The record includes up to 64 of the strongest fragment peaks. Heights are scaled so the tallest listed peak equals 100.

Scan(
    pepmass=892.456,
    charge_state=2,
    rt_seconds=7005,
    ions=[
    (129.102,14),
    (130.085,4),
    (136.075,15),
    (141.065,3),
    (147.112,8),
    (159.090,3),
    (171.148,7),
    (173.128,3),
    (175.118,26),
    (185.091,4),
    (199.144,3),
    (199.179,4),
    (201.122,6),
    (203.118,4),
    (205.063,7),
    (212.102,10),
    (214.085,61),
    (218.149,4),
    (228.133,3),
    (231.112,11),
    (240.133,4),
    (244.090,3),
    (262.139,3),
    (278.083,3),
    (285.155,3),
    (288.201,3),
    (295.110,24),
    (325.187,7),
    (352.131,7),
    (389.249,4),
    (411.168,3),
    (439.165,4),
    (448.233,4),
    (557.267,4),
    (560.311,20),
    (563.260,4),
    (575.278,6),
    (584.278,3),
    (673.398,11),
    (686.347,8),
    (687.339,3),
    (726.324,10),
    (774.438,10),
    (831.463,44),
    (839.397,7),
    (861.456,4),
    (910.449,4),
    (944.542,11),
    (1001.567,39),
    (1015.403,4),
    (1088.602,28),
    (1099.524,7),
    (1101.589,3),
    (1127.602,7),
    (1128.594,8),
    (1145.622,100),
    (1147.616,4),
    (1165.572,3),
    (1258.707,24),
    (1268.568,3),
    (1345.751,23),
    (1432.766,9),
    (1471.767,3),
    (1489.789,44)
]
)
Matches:
1) FM[+15.9949]GSSLGSGLGTLGNTIR (very high)
Modified residues: oxidation on M2
Matched intensity: 64%
Bond coverage: 15 of 17
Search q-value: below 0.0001
Protein: Protein piccolo (Pclo, Q9QYX7)
Protein positions: 4183-4200
Organism: Mus musculus
Precursor neutral mass: 1782.897 Da
What each peak is: y1 175.118 | y2 288.201 | y3 389.249 | y5 560.311 | y6 673.398 | y7 774.438 | y8 831.463 | y9 944.542 | y10 1001.567 | y11 1088.602 | y12 1145.622 | y13 1258.707 | y15 1432.766 | y16 1489.789 | b2 295.110 | b3 352.131 | b4 439.165 | y12-H2O 1127.602 | y12-NH3 1128.594 | y16-H2O 1471.767 | b2-CH4SO 231.112 | b6-CH4SO 575.278 | a4 411.168 | SL-CO internal 173.128 | SL internal 201.122 | M[+15.9949]G internal 205.063 | GLG internal 228.133 | LGN internal 285.155

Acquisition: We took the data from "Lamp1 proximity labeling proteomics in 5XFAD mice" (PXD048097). Taxon: Mus musculus. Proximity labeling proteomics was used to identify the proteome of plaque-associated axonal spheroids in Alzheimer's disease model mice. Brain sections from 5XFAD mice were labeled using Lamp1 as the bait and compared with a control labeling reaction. Conditions of this sample: treatment: proximity labeling with Lamp1 bait. Cleavage enzyme: trypsin. Fragmentation was carried out by HCD, with Q Exactive as the instrument.